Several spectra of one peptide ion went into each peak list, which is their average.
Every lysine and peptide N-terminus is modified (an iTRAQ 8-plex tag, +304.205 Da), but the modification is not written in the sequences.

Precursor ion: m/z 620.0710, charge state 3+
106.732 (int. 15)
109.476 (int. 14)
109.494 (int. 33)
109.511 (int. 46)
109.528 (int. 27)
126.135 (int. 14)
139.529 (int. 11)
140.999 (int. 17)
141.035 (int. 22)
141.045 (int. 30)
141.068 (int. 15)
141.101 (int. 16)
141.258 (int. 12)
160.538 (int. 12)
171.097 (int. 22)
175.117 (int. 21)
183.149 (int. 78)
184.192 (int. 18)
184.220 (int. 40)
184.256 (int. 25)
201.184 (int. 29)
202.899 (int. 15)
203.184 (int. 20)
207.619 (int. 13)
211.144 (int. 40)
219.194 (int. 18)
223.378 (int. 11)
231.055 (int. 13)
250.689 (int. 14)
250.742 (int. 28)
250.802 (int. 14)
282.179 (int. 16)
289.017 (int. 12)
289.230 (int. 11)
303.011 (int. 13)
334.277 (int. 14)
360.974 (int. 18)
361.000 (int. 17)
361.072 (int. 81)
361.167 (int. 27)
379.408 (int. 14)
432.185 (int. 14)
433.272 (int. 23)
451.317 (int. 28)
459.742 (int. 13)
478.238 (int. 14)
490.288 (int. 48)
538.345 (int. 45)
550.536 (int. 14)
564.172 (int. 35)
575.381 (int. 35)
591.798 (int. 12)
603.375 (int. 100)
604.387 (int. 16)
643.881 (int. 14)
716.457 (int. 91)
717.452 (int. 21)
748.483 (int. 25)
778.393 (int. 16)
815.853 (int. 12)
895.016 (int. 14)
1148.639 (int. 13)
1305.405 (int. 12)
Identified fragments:
* 451.317 = y1
* 538.345 = y2
* 748.483 = y4
* 433.272 = b1
* 490.288 = b2
* 603.375 = b3
* 716.457 = b4
* 575.381 = a3
* 282.179 = internal-PLA
* 604.387 = b3 M+1
* 717.452 = b4 M+1
Putative peptide: QGLIPLAIPLSK, 0.99
Modified residues: only the fixed ones
Formula: C73[13C]14H152N20[15N]2O21
Cleavages seen: 7 of 11
Source protein: Protein IN CHLOROPLAST ATPASE BIOGENESIS, chloroplastic (PAB, Q94JY0)
Protein's organism: Arabidopsis thaliana
Stretches of unproven order: P5-I8, P9-L10

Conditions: Taxonomy: Arabidopsis thaliana. Fragmented by HCD.